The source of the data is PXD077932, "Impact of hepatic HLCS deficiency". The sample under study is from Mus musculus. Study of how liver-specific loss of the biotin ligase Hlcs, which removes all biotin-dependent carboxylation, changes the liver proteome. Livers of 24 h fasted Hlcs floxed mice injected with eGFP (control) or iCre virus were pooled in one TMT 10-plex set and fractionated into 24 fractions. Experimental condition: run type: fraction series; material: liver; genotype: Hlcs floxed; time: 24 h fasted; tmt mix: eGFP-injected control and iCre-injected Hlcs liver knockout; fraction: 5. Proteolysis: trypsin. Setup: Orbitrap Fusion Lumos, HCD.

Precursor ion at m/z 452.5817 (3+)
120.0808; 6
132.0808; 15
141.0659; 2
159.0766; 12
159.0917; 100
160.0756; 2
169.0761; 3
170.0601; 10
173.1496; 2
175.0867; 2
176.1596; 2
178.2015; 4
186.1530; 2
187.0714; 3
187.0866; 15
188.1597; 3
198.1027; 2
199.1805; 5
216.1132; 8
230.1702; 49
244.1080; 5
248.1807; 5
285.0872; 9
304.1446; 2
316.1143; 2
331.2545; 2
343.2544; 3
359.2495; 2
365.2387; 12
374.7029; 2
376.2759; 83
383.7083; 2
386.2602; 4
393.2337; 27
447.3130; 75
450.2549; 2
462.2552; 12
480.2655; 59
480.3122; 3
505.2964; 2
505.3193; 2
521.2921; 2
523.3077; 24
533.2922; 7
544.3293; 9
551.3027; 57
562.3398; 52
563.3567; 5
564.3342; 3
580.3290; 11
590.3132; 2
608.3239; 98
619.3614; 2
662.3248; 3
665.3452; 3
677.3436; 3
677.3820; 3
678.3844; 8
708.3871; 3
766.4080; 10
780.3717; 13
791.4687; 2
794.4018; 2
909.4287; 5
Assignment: [TMT6plex]-YSAGWDAK[TMT6plex] (very strong, 99%)
PTMs: a TMT 6/10/11-plex tag on the N-terminus and a TMT 6/10/11-plex tag on K8; Elemental formula: C57[13C]8H96N12[15N]2O17; Calculated mass: 1354.7287 Da; Mass error: -4.0 ppm; Intensity explained: 82%; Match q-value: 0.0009; Precursor neutral mass: 1354.723 Da; Residues whose order the peaks leave open: none
Assigned peaks: [(376.2759, "y1"), (447.3130, "y2"), (562.3398, "y3"), (393.2337, "b1"), (480.2655, "b2"), (551.3027, "b3"), (608.3239, "b4"), (794.4018, "b5"), (909.4287, "b6"), (359.2495, "y1-NH3"), (544.3293, "y3-H2O"), (462.2552, "b2-H2O"), (533.2922, "b3-H2O"), (590.3132, "b4-H2O"), (365.2387, "a1"), (523.3077, "a3"), (580.3290, "a4"), (766.4080, "a5"), (141.0659, "int(SA-H2O)"), (159.0766, "int(SA)"), (187.0714, "int(DA)"), (216.1132, "int(GW-CO)"), (244.1080, "int(GW)"), (159.0917, "imm. W"), (230.1702, "tag ion")]